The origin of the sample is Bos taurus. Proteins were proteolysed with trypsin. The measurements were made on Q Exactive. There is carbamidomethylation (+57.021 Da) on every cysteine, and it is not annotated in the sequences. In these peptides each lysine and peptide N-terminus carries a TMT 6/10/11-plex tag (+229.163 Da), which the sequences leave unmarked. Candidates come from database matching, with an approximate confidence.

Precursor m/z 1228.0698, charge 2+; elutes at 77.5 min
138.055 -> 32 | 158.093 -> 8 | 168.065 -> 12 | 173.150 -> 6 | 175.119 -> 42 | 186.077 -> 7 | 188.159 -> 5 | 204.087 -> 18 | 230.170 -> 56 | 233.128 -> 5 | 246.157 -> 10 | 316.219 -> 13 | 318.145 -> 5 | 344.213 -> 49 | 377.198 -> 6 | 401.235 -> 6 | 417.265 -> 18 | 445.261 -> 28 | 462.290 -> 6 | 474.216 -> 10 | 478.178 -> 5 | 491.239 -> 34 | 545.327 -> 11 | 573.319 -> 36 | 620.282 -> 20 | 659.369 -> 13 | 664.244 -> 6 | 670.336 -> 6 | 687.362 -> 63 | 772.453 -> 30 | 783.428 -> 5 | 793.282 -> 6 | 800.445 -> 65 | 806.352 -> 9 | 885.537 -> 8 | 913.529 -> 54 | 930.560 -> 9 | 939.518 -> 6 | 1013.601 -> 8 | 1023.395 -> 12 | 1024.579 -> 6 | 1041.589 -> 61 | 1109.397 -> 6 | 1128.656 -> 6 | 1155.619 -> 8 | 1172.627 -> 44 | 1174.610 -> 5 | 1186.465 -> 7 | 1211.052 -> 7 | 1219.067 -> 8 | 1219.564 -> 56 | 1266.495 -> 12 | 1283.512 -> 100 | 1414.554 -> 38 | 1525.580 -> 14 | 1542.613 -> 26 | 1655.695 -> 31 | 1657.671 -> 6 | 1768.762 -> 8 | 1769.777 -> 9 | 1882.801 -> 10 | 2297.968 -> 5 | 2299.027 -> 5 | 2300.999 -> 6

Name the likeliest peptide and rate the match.
NTQNLLQMPYGCGEQ[Deamidated]NMAR
Match confidence: 95%
Competing matches: -

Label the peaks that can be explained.
y1+ 175.119; y2+ 246.157; y3+ 377.198; y4+ 491.239; y5+ 620.282; y7+ 806.352; y9+ 1023.395; y10+ 1186.465; y11+ 1283.512; y12+ 1414.554; y13+ 1542.613; y14+ 1655.695; b1+ 344.213; b2+ 445.261; b3+ 573.319; b4+ 687.362; b5+ 800.445; b6+ 913.529; b7+ 1041.589; b8+ 1172.627; y1-NH3+ 158.093; y4-NH3+ 474.216; y11-NH3+ 1266.495; y13-NH3+ 1525.580; b4-NH3+ 670.336; a1+ 316.219; a2+ 417.265; a3+ 545.327; a4+ 659.369; a5+ 772.453; a6+ 885.537; parent-H2O++ 1219.067; parent-NH3++ 1219.564; PYG internal 318.145; PYGC internal 478.178; PYGCGE internal 664.244; tag ion 230.170

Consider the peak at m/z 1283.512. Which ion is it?
Assignment for m/z 1283.512: y11+, i.e. the last 11 residues (PYGCGEQNMAR), charge 1+.

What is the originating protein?
Alpha-2-macroglobulin (A2M, Q7SIH1), residues 998 to 1016.